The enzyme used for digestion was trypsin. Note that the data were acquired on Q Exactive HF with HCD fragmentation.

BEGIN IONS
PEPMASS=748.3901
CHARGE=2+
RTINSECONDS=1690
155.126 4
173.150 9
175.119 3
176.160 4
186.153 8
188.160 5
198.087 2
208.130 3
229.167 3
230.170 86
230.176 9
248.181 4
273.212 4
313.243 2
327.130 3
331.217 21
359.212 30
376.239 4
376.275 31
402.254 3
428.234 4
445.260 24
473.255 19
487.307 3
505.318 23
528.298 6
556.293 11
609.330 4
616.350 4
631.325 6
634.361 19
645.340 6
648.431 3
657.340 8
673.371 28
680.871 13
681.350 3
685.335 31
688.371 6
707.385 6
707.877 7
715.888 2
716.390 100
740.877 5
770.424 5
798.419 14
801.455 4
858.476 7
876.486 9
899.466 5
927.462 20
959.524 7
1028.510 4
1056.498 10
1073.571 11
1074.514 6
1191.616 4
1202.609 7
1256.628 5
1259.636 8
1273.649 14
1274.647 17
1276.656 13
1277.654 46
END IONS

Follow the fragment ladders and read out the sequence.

With a charge of 2+, the precursor at m/z 748.3901 amounts to 1494.766 Da as a neutral molecule.

y ions, from the C-terminus, starting at water plus a proton (19.018):
y1 376.275: +357.257 = K(+229.16)
y2 505.318: +129.043 = E
y3 634.361: +129.043 = E
y5 876.486: +242.125 = possibly E + L/I (order not shown)
From the end of the y ladder to the whole peptide (MH+): 619.29 = residues left unassigned

b series, N-terminal residue first, counted from a proton (1.007):
b1 359.212: +358.205 = E with the terminal +229.16
b2 473.255: +114.043 = N

Between the cleavages of b 473.255 and y 876.486, by the precursor mass: 147.04 = M(+15.99)

Sequence with mass gaps: (tmt)-ENM(ox)[gap 242.125]EEK(tmt).

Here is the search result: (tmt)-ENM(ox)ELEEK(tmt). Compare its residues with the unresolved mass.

EL weighs 242.127, for the gap of 242.125.
Total: 1494.764 Da calculated, 1494.766 Da from the precursor.

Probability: 99%
Peak identities:
  230.170 tag ion
  331.217 a1
  359.212 b1
  376.275 y1
  445.260 a2
  473.255 b2
  487.307 y2-H2O
  505.318 y2
  556.293 b3-CH4SO
  616.350 y3-H2O
  634.361 y3
  685.335 b4-CH4SO
  716.390 precursor-CH4SO++
  798.419 b5-CH4SO
  858.476 y5-H2O
  876.486 y5
  927.462 b6-CH4SO
  959.524 y6-CH4SO
  1056.498 b7-CH4SO
  1073.571 y7-CH4SO